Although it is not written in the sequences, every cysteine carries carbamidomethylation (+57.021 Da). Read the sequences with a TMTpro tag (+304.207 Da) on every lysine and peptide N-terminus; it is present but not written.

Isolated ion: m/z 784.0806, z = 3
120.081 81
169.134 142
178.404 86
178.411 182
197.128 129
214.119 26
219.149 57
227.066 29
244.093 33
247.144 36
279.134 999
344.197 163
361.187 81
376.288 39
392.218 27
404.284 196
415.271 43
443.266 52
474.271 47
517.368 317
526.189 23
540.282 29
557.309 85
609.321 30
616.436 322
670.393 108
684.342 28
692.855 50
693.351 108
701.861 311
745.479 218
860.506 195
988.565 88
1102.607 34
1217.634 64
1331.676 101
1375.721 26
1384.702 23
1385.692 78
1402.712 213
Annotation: 120.081: imm(F), 169.134: PV-CO internal, 197.128: PV internal, 214.119: VN internal, 219.149: VF-CO internal, 244.093: DQ internal, 247.144: VF internal, 279.134: y2, 344.197: PVF internal, 361.187: FVN internal, 376.288: a1, 392.218: y3, 404.284: b1, 443.266: PVFV internal, 474.271: FVNL internal, 517.368: b2, 557.309: PVFVN internal, 616.436: b3, 670.393: PVFVNL internal, 745.479: b4, 860.506: b5, 988.565: b6, 1102.607: b7, 1217.634: b8, 1331.676: b9, 1384.702: b10-H2O, 1385.692: b10-NH3, 1402.712: b10
Likeliest peptide: VIVEDQNDNAPVFVNLPY
Est. probability: 0.99
Alternative assignments: -
Precursor mass error: +1.0 ppm; Intensity explained: 81%; Protein's organism: Homo sapiens; Neutral mass: 2349.220 Da; Cleavage: one end was not made by the enzyme; Residues the ladder does not order: P11-N15, P17-Y18

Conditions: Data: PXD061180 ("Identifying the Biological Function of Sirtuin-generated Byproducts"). The material is from Homo sapiens. The sample: strain: HCT116; material: cell lysate; extract: soluble fraction after 48-58 °C heat gradient; multiplexed treatments: water control, O-acetyl-ADP-ribose, ADP-ribose, nicotinamide, NAD, AMP (1 mM each). The digestion used trypsin. For these measurements the instrument was Orbitrap Fusion Lumos and fragmentation was done by HCD.